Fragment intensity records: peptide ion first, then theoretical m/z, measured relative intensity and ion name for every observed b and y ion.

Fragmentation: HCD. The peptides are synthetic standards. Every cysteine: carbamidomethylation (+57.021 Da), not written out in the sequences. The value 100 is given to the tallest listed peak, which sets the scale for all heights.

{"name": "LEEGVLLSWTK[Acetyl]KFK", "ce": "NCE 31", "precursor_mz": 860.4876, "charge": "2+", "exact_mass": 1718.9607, "mz": [147.1128, 243.1339, 422.2762, 429.1980, 528.2664, 596.8581, 641.3505, 739.4243, 803.9456, 879.5087, 966.5407, 1079.6248, 1192.7089, 1348.7987], "h": [8, 37, 12, 14, 24, 11, 14, 34, 13, 13, 79, 63, 100, 16], "annotation": ["y1", "b2", "y3", "b4", "b5", "y9++", "b6", "y12++", "y13++", "y6", "y7", "y8", "y9", "y11"]}

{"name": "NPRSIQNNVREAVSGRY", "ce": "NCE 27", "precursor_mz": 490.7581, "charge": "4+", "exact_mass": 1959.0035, "mz": [182.0812, 228.1217, 241.6215, 284.6637, 291.1557, 348.6930, 368.2041, 395.2037, 405.7145, 436.8971, 455.2361, 460.5761, 462.7359, 464.9041, 469.2462, 482.2358, 518.7803, 568.3202, 575.8018, 581.3042, 583.6432, 615.9941, 632.8233, 652.3413, 654.8420, 690.3605, 696.3787, 696.8525, 739.8948, 810.4217], "h": [5, 3, 11, 3, 3, 8, 2, 12, 4, 3, 13, 3, 3, 4, 15, 84, 28, 23, 33, 10, 9, 60, 100, 7, 6, 26, 6, 33, 4, 1], "annotation": ["y1", "b4++", "y4++", "b5++", "y5++", "b6++", "b3", "y3", "b7++", "b11+++", "b4", "b12+++", "b8++", "y12+++", "y8++", "y4", "y9++", "b5", "y10++", "y5", "y15+++", "y16+++", "y11++", "y6", "b11++", "b12++", "b6", "y12++", "b13++", "b7"]}

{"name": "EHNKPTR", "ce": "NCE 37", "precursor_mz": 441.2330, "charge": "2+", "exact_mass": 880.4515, "mz": [175.1190, 267.1088, 276.1666, 373.2194, 376.7117, 381.1517, 501.3144, 615.3573, 752.4162], "h": [48, 41, 8, 73, 23, 5, 39, 100, 3], "annotation": ["y1", "b2", "y2", "y3", "y6++", "b3", "y4", "y5", "y6"]}

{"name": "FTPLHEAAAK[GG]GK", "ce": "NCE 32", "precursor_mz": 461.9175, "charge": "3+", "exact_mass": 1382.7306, "mz": [147.1128, 204.1343, 249.1234, 446.2722, 463.2462, 517.3093, 519.7881, 568.3146, 588.3464, 618.8384, 619.3198, 659.3835, 788.4261, 925.4850, 1038.5691], "h": [5, 16, 29, 19, 100, 23, 17, 67, 24, 14, 17, 44, 55, 27, 5], "annotation": ["y1", "y2", "b2", "y3", "y8++", "y4", "y9++", "y10++", "y5", "y11++", "b11++", "y6", "y7", "y8", "y9"]}

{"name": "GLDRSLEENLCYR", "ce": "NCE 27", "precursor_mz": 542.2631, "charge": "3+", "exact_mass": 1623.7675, "mz": [171.1128, 175.1190, 249.6101, 306.1521, 321.6821, 338.1823, 386.2034, 442.2408, 450.7247, 498.2129, 507.7462, 529.2729, 564.2882, 611.2970, 642.3569, 725.3399, 727.8383, 771.3995, 854.3825, 900.4421, 983.4251, 1014.4850, 1127.5691], "h": [10, 12, 3, 12, 4, 29, 5, 9, 5, 100, 10, 12, 7, 47, 37, 43, 45, 43, 21, 26, 5, 25, 4], "annotation": ["b2", "y1", "y3++", "y4++", "b6++", "y2", "b7++", "b4", "b8++", "y3", "b9++", "b5", "b10++", "y4", "b6", "y5", "y11++", "b7", "y6", "b8", "y7", "b9", "b10"]}

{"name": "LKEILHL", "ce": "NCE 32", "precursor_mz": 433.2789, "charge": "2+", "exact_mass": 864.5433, "mz": [132.1019, 242.1863, 269.1608, 367.7316, 371.2289, 376.7369, 382.2449, 484.3130, 495.3289, 597.3970, 624.3715, 734.4559, 752.4665], "h": [6, 12, 100, 6, 12, 37, 29, 13, 13, 4, 60, 5, 24], "annotation": ["y1", "b2", "y2", "b6++", "b3", "y6++", "y3", "b4", "y4", "b5", "y5", "b6", "y6"]}

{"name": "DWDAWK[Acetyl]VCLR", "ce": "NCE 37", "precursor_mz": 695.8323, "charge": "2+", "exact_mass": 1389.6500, "mz": [175.1190, 288.2030, 302.1135, 417.1405, 448.2337, 488.1776, 547.3021, 717.4076, 903.4869, 974.5240, 1089.5510], "h": [29, 7, 47, 61, 49, 18, 61, 98, 86, 63, 100], "annotation": ["y1", "y2", "b2", "b3", "y3", "b4", "y4", "y5", "y6", "y7", "y8"]}

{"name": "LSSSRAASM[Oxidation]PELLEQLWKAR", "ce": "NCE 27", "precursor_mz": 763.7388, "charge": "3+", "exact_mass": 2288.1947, "mz": [175.1190, 246.1561, 374.2510, 560.3303, 567.2664, 623.8085, 673.4144, 691.8932, 801.4730, 808.9269, 907.4302, 930.5156, 1043.5996, 1133.5255, 1156.6837], "h": [33, 33, 33, 67, 100, 67, 33, 67, 67, 33, 100, 100, 100, 33, 67], "annotation": ["y1", "y2", "y3", "y4", "b11++", "b12++", "y5", "y11++", "y6", "y13++", "b9", "y7", "y8", "b11", "y9"]}

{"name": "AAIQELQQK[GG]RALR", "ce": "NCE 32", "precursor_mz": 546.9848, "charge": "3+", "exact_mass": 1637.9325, "mz": [143.0815, 175.1190, 256.1656, 443.2725, 507.3018, 563.8438, 628.3651, 692.3944, 748.9364, 784.4550], "h": [5, 4, 2, 3, 8, 19, 51, 100, 35, 6], "annotation": ["b2", "y1", "b3", "y6++", "y7++", "y8++", "y9++", "y10++", "y11++", "y12++"]}